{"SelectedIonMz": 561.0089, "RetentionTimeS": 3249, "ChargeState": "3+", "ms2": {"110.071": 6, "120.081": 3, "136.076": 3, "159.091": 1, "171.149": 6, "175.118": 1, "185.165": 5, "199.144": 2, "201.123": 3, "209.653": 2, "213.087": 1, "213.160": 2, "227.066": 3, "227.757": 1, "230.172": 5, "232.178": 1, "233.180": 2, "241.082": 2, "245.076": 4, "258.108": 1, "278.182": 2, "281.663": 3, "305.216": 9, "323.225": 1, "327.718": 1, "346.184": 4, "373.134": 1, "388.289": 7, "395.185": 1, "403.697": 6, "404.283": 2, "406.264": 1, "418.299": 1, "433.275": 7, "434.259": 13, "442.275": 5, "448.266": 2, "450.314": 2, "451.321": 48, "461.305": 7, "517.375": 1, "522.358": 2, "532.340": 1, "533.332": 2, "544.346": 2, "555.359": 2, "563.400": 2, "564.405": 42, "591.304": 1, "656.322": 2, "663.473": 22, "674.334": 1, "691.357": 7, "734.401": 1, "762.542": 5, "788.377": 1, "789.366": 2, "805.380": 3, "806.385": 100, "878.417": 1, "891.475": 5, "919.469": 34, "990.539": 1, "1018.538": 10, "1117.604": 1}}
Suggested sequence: (+304.21)-EQEDIVVLK(+304.21), 99%
Calculated monoisotopic mass: 1679.9955 Da
Share of listed intensity explained: 76%
Bond coverage: 7 of 8
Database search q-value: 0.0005
Observed mass: 1680.005 Da
Order not fixed by the main ion series: Q2-E3
Explained peaks:
171.149 int VV-CO
185.165 int IV-CO
199.144 int VV
213.160 int IV
227.066 int ED-H2O
245.076 int ED
258.108 int QE
305.216 cleaved tag
373.134 int QED
406.264 a1
434.259 b1
451.321 y1
564.405 y2
663.473 y3
674.334 b3-NH3
691.357 b3
762.542 y4
788.377 b4-H2O
789.366 b4-NH3
806.385 b4
891.475 a5
919.469 b5
990.539 a6
1018.538 b6
1117.604 b7

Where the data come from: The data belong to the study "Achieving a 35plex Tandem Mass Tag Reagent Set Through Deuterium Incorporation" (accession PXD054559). Sampled organism(s): Homo sapiens. Sample conditions: material: cells. The peptides result from digestion with trypsin. The peptide ions were fragmented by HCD.